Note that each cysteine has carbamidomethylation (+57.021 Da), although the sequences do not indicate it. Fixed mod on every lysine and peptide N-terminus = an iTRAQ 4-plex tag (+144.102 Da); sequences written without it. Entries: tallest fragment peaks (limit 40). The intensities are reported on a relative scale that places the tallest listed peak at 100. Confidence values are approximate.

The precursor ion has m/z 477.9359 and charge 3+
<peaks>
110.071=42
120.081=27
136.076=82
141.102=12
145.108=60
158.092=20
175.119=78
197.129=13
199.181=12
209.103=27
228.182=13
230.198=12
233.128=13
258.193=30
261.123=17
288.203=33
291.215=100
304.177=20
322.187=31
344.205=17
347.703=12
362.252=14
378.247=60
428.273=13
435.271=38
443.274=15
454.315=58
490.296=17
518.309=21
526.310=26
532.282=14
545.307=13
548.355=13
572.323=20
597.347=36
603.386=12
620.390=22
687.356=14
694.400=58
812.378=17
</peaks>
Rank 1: AQVEQELTTLR
Confidence: confident
Molecular formula: C58[13C]3H106N17[15N]O21 | Monoisotopic mass: 1430.7851 Da | Precursor mass error: +0.5 ppm | Bonds covered: 6 of 10 | Protein match: Plectin (Plec, Q9QXS1) | Organism: Mus musculus | Residues the ladder does not order: A1-Q2, E4-E6
Labelled peaks:
cleaved tag	145.11
y1-NH3	158.09
y1	175.12
y2	288.20
b2	344.21
b3	443.27
y4	490.30
y5	603.39

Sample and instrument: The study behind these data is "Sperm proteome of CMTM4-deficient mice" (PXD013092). Organism(s): Mus musculus. enzyme=trypsin. Instrument | Q Exactive.